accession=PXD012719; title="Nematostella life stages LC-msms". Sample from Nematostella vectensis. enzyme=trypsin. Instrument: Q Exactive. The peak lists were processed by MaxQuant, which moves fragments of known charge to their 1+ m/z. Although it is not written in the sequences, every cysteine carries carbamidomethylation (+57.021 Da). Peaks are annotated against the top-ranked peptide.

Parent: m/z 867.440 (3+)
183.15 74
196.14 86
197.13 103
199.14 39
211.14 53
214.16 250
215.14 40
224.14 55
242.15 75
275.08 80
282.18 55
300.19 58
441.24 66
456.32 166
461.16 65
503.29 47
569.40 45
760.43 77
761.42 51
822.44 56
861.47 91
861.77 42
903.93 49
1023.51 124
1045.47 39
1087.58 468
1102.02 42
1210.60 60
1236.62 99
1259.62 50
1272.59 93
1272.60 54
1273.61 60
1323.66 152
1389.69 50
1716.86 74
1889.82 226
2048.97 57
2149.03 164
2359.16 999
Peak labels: 2359.16: y23, 1087.58: y11, 214.16: a2, 2149.03: y21, 1323.66: b12-H2O, 197.13: int(LT-H2O), 1236.62: y24++, 861.47: y9, 760.43: y8, 242.15: b2, 183.15: int(IP-CO), 441.24: int(PLTE), 224.14: b2-H2O, 211.14: int(IP), 1259.62: y13, 503.29: y5, 861.77: precursor-NH3+++, 215.14: int(LT)
Assignment: QIPLTEISSEKDGDPETGSIAASVR, 90%
Molecular formula: C109H182N30O43
Bond coverage: 8 of 24
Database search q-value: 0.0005
Precursor neutral mass: 2599.298 Da